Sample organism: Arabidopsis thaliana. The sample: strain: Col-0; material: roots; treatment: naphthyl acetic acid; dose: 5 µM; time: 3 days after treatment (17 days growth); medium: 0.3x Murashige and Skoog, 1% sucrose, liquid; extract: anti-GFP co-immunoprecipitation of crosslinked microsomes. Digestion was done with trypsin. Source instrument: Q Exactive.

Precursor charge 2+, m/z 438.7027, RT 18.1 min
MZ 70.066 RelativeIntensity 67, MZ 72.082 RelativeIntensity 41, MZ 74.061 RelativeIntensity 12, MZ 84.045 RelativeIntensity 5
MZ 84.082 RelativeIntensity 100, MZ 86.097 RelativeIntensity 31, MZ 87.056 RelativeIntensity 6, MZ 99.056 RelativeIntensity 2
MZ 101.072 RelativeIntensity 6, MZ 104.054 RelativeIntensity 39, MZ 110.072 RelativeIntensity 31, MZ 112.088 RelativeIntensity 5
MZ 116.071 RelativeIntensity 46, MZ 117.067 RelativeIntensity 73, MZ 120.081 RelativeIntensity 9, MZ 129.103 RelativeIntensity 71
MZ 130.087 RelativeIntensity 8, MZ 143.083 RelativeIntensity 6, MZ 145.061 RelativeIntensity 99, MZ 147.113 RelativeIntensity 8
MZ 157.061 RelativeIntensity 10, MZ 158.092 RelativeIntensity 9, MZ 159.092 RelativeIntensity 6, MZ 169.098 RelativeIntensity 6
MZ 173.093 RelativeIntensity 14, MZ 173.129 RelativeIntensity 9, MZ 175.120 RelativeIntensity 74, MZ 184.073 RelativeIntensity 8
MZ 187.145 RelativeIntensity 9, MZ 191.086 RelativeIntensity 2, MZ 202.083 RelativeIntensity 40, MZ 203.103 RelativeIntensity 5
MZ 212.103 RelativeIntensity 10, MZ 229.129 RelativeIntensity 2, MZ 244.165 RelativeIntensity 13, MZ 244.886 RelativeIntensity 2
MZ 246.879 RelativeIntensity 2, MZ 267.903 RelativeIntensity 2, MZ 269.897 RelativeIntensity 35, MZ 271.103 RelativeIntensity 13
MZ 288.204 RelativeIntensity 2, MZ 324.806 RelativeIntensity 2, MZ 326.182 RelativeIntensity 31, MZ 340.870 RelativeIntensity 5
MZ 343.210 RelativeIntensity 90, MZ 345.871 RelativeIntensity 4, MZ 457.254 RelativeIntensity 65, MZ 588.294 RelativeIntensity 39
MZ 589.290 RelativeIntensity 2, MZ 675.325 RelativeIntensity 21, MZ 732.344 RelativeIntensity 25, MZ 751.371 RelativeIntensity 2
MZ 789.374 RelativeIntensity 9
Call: SGGSMNPAR
Chance of being right: 0.99
Next best: none in contention
Modifications: none | Chemical formula: C33H57N13O13S | Monoisotopic mass: 875.3919 Da | Precursor mass error: -1.3 ppm | Matched intensity: 59% | Termini: one end was not made by the enzyme
Peak assignments: 145.061: b_2, 343.210: y_3, 175.120: y_1, 117.067: a_2, 70.066: imm P, 457.254: y_4, 202.083: b_3, 104.054: imm M, 588.294: y_5, 326.182: y_3-NH3, 732.344: y_7, 675.325: y_6, 271.103: b_4-H2O, 212.103: internal-NP, 789.374: y_8, 158.092: y_1-NH3, 184.073: b_3-H2O, 169.098: internal-PA, 87.056: imm N, 112.088: imm R-NH3, 229.129: y_4^2